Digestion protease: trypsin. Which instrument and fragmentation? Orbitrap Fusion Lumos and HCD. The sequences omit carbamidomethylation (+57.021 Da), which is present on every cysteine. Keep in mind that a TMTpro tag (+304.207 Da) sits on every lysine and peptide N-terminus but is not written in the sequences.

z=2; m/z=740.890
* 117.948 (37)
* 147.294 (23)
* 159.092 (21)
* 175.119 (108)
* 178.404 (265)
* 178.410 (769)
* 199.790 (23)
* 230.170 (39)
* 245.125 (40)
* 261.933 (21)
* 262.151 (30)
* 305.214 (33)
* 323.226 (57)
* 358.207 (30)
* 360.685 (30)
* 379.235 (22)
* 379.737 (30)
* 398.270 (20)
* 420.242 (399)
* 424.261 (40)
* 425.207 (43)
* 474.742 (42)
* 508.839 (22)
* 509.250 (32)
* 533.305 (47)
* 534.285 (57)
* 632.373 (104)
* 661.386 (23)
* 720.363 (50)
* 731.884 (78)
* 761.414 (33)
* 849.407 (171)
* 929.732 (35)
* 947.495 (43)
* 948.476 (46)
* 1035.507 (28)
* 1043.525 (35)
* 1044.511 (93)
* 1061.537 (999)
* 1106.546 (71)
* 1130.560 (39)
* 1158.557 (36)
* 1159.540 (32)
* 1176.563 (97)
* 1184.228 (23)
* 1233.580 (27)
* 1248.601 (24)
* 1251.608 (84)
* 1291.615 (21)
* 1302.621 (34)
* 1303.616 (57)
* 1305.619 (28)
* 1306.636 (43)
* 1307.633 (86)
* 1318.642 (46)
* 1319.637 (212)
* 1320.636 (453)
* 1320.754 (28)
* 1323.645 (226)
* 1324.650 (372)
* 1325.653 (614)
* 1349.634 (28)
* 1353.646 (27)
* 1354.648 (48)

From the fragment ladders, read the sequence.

The uncharged mass of the precursor at m/z 740.890 (2+) is 1479.765 Da.

In the y series, reading runs from the C-terminus and begins at water plus a proton (19.018):
y1 175.119: +156.101 = R
y2 262.151: +87.032 = S
y(n) 533.305: +271.154 = a gap (residues unknown)
y(n) 632.373: +99.068 = V
y(n) 761.414: +129.041 = E
y(n) 947.495: +186.081 = W
y(n) 1061.537: +114.042 = N
Spacing between the final y ion and MH+: 419.24 = perhaps D, after taking off the terminal +304.21

b fragments, read from the N-terminus, starting with one proton (1.007):
b1 420.242: +419.235 = perhaps D, after taking off the terminal +304.21
b2 534.285: +114.043 = N
b3 720.363: +186.078 = W
b4 849.407: +129.044 = E
b5 948.476: +99.069 = V
b6 1035.507: +87.031 = S
b7 1106.546: +71.039 = A
The gap from the last b ion to the whole peptide (MH+, less water) is 356.22, which corresponds to a gap (residues unknown)

Given the precursor mass, the b ion at 1106.546 and the y ion at 262.151 break bonds that are 113.08 apart: L/I

That gives [419.235 Da]NWEVSALSR; these steps do not settle the rest. Each L may be isoleucine.

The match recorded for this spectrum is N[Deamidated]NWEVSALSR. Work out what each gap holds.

Gap 419.235 -> [TMTpro]-N[Deamidated] (419.234)
Whole peptide: calculated 1479.764 Da, measured 1479.765.

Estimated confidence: 99%
Assigned peaks:
ion	m/z
W immonium	159.092
y1	175.119
y2-NH3	245.125
y2	262.151
intact tag	305.214
y3-NH3	358.207
b1	420.242
y5	533.305
b2	534.285
y6	632.373
b3	720.363
prec-H2O(2+)	731.884
y7	761.414
b4	849.407
y8	947.495
b5	948.476
b6	1035.507
y9-H2O	1043.525
y9-NH3	1044.511
y9	1061.537
b7	1106.546